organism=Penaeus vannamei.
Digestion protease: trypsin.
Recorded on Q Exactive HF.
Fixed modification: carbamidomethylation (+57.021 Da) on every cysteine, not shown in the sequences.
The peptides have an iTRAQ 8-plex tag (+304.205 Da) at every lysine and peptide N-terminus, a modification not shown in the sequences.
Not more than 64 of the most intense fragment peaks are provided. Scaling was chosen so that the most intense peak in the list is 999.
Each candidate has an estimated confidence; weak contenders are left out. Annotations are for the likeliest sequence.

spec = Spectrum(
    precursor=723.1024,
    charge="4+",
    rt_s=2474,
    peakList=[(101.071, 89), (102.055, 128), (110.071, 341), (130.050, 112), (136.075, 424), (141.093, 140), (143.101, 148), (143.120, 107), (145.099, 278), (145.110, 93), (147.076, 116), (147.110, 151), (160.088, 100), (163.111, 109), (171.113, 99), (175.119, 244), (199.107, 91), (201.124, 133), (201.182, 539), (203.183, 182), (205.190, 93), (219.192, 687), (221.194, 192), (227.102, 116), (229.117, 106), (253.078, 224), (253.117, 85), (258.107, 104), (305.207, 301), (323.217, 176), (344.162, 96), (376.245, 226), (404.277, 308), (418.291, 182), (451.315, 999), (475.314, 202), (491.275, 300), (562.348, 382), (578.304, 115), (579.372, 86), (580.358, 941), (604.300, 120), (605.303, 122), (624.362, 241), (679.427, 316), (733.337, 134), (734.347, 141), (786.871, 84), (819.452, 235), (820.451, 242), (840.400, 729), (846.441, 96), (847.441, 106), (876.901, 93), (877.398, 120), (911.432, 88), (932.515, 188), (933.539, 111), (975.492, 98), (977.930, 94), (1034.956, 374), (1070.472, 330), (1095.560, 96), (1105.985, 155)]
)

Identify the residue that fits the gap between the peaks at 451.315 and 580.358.
Spacing 129.043 -> glutamine (Q) with deamidation, residue mass 129.043.

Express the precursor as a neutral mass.
2888.380 Da; that is (m/z − 1.00728) times 4.

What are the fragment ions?
451.315 y1; 580.358 y2; 679.427 y3; 376.245 b1; 491.275 b2; 578.304 b3; 840.400 b5; 876.901 b13(2+); 977.930 b15(2+); 1034.956 b17(2+); 1070.472 b18(2+); 1105.985 b19(2+); 562.348 y2-18; 102.055 E immonium; 110.071 H immonium; 136.075 Y immonium; 877.398 b13(2+) M+1

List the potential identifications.
ADSFDPEADLSHYSDGGAAVQ[+0.9840]K, 0.98

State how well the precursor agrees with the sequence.
Compared with the calculated m/z (723.1054), the error amounts to -4.2 ppm.

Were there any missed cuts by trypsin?
No missed cleavages.